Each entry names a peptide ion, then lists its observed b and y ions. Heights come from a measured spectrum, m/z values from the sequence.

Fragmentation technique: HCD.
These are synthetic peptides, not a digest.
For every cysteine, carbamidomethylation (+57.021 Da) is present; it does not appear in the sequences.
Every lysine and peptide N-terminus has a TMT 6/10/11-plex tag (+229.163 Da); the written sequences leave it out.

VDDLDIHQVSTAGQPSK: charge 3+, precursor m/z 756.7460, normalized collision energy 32
280.684 25 y3(2+)
329.239 51 b1
376.276 177 y1
444.266 63 b2
459.266 13 y7(2+)
463.308 76 y2
519.277 392 b7(2+)
559.292 164 b3
560.361 999 y3
583.306 683 b8(2+)
632.840 266 b9(2+)
672.377 51 b4
676.356 101 b10(2+)
684.875 38 y11(2+)
688.419 76 y4
726.880 13 b11(2+)
741.417 25 y12(2+)
745.441 341 y5
762.399 13 b12(2+)
787.404 784 b5
790.910 38 b13(2+)
816.478 177 y6
854.939 51 b14(2+)
900.488 480 b6
917.525 126 y7
1004.557 253 y8
1037.547 101 b7
1103.626 126 y9
1165.605 13 b8
1231.684 38 y10